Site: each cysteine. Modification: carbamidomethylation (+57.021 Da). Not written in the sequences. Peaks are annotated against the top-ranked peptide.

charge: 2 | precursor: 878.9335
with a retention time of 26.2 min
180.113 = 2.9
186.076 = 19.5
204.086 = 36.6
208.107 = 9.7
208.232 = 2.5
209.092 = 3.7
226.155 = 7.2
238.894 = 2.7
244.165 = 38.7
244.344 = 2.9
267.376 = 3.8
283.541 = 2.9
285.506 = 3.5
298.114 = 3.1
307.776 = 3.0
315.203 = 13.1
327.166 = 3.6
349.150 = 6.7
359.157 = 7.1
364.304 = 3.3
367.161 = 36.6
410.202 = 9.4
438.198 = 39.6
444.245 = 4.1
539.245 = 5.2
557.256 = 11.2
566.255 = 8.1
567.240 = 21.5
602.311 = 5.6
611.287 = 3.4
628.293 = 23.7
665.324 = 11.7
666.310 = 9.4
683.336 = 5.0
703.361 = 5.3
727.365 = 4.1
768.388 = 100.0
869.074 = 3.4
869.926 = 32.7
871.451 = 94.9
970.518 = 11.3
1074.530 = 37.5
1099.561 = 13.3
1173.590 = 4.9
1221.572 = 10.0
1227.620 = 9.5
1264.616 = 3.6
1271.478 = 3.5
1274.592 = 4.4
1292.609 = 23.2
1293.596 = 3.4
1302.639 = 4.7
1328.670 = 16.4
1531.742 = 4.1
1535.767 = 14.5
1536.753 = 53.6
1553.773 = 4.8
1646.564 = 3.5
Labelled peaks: 226.155 is y2-H2O, 244.165 is y2, 410.202 is b4-H2O, 539.245 is b5-H2O, 557.256 is b5, 628.293 is b6, 665.324 is y12++, 869.926 is precursor-H2O++
Proposed sequence: EALNEALAEELESNPK
How sure: good
Theoretical neutral mass: 1755.8527 Da | Intensity explained: 17% | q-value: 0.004 | Taxon: Chaetomium thermophilum | Order not shown by the fragments: E1-N4, L7-N14, P15-K16

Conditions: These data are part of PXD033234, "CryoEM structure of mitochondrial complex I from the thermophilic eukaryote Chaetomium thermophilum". The sample analysed here came from Thermochaetoides thermophila. Experimental condition: material: purified mitochondrial complex I. Digestion was done with trypsin. These are HCD spectra acquired on Orbitrap Fusion Lumos.